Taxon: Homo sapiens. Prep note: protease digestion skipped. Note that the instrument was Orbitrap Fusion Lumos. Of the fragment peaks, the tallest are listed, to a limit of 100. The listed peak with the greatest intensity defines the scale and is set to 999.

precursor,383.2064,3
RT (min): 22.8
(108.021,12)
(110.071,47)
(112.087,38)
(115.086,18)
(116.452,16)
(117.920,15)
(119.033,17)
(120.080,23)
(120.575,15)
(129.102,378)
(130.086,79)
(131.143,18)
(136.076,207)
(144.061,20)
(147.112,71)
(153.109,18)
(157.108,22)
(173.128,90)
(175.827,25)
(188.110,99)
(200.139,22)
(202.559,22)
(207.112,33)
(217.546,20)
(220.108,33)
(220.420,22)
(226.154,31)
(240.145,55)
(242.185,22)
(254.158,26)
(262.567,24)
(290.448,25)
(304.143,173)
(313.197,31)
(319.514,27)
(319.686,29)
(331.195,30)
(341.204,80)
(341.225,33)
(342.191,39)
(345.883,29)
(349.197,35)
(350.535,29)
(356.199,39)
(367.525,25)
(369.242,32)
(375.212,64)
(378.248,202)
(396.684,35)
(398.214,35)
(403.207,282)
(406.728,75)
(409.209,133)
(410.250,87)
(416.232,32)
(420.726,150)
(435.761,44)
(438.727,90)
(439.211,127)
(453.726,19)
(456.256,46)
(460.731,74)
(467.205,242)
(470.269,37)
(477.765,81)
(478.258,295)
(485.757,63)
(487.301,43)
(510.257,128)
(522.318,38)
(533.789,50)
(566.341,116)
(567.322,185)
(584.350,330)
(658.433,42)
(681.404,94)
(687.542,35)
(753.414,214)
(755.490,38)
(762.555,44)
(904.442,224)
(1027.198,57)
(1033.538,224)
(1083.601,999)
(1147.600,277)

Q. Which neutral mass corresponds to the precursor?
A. The neutral mass is 1146.597 Da, from (m/z − 1.00728) × 3.

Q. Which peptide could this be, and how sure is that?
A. RM[Oxidation]YPPRSPK, almost certain

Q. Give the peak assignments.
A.
| m/z | ion |
|---|---|
| 129.10 | y1-H2O |
| 584.35 | y5 |
| 403.21 | b3-CH4SO |
| 1147.60 | precursor |
| 467.21 | b3 |
| 904.44 | b7 |
| 753.41 | b6-CH4SO |
| 136.08 | imm(Y) |
| 567.32 | y5-NH3 |
| 304.14 | b2 |
| 409.21 | b6^2 |
| 439.21 | a3 |
| 566.34 | y5-H2O |
| 681.40 | y6 |
| 341.20 | y6^2 |
| 130.09 | y1-NH3 |
| 147.11 | y1 |
| 240.15 | b2-CH4SO |
| 487.30 | y4 |
| 112.09 | imm(R-NH3) |
| 470.27 | y4-NH3 |
| 226.15 | y2-H2O |
| 331.20 | y3 |
| 144.06 | b2-NH3^2 |

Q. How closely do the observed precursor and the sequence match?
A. m/z calculated: 383.2062. Resulting error: +0.5 ppm.

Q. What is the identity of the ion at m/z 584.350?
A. m/z 584.350 = y5; the last 5 residues (PRSPK), charge 1+.

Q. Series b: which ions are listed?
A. b2, b3, b6 and b7.

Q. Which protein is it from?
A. Ataxin-2-like protein (ATXN2L, Q8WWM7), residues 443 to 451.